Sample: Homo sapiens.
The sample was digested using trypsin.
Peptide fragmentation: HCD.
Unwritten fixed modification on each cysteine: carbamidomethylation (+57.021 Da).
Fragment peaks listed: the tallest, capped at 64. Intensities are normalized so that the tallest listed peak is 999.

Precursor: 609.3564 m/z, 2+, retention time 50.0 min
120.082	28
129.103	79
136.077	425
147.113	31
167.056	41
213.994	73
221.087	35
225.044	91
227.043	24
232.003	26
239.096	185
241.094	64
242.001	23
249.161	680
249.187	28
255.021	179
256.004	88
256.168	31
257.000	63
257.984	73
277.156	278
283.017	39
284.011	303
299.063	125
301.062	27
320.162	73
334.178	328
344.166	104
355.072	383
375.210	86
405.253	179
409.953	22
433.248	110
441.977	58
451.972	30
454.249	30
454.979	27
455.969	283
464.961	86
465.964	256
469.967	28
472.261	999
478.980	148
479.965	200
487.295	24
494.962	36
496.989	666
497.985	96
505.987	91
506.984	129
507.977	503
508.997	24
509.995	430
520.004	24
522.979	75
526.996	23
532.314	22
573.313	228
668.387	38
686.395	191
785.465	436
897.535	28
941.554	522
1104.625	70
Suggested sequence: LYGVVLTPPMK (confident, 99%)
Elemental formula: C58H96N12O14S
Monoisotopic mass: 1216.6890 Da
Intensity explained: 48%
Protein: Activated CDC42 kinase 1 (TNK2, Q07912)
Residues: 192-202
Taxon: Homo sapiens
Measured neutral mass: 1216.698 Da
Stretches of unproven order: P9-M10
Peak annotations: 472.261 [y4]; 249.161 [a2]; 941.554 [y9]; 785.465 [y7]; 136.077 [Imm-Y]; 334.178 [b3]; 277.156 [b2]; 573.313 [y5]; 686.395 [y6]; 405.253 [a4]; 433.248 [b4]; 375.210 [y3]; 129.103 [y1-H2O]; 320.162 [YGV internal]; 1104.625 [y10]; 668.387 [y6-H2O]; 256.168 [GVV internal]; 147.113 [y1]; 454.249 [y4-H2O]; 532.314 [b5]